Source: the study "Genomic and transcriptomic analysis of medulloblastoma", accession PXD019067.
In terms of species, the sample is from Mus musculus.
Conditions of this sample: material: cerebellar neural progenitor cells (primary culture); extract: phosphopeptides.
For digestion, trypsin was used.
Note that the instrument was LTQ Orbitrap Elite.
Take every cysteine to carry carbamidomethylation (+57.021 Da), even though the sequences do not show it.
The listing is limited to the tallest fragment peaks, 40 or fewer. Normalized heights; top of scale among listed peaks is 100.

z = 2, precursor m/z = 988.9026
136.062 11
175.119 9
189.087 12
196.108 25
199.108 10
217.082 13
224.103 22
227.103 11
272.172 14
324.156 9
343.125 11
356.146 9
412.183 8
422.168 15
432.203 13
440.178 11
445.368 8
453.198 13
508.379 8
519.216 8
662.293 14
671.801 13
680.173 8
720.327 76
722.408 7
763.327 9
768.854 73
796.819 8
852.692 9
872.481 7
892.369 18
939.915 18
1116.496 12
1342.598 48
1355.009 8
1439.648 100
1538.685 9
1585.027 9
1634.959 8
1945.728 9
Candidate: SEGS[Phospho]PPPEEPEVTECPR - secure, 98%
Calculated monoisotopic mass: 1975.7871 Da
Mass error: +1.8 ppm
Matched intensity: 74%
From protein: Signal-induced proliferation-associated 1-like protein 2 (Sipa1l2, Q80TE4)
Residues: 1403-1419
Measured neutral mass: 1975.791 Da
Marked peaks: y1 = 175.119; a2 = 189.087; internal PE-CO = 199.108; b2 = 217.082; internal PE = 227.103; y2 = 272.172; internal PPE = 324.156; b4-H3PO4 = 343.125; internal PEE = 356.146; y3 = 432.203; b5-H3PO4 = 440.178; internal PPEE = 453.198; y5 = 662.293; y11++ = 671.801; y12++ = 720.327; b8-H3PO4 = 763.327; y13++ = 768.854; b9-H3PO4 = 892.369; prec-H3PO4++ = 939.915; y9 = 1116.496; y11 = 1342.598; y12 = 1439.648